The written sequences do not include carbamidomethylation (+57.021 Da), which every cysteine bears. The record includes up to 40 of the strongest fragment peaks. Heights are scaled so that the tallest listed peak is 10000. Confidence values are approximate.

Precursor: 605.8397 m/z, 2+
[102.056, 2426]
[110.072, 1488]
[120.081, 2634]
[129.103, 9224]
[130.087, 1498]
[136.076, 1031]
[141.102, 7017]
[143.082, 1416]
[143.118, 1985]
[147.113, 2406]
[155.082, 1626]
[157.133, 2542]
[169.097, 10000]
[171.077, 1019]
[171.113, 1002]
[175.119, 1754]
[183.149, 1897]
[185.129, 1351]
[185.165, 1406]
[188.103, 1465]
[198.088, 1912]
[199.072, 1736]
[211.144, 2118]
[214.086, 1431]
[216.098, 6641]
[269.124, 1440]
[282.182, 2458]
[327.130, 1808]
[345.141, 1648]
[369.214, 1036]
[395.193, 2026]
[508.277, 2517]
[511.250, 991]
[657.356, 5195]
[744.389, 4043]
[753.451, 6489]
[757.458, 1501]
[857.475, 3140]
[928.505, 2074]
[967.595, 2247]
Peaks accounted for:
| m/z | ion |
|---|---|
| 102.056 | imm(E) |
| 129.103 | y1-H2O |
| 130.087 | y1-NH3 |
| 147.113 | y1 |
| 188.103 | a2 |
| 198.088 | b2-H2O |
| 199.072 | b2-NH3 |
| 216.098 | b2 |
| 327.130 | b3-H2O |
| 345.141 | b3 |
| 395.193 | int. PPEA |
| 508.277 | int. PPEAI |
| 753.451 | y7 |
Peptide: NTELPPEAIVK (good)
Modifications: none; Error: +3.6 ppm; Intensity explained: 39%; Protein match: ATP-dependent protease subunit HslV (hslV, Q7WQZ3); Residues: 145-155; Taxon: Bordetella bronchiseptica; Neutral mass: 1209.665 Da

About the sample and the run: The sample originates from Bordetella bronchiseptica. Recorded for this sample: material: cells; medium: Stainer-Scholte medium. Digestion: trypsin. For these measurements the instrument was Q Exactive.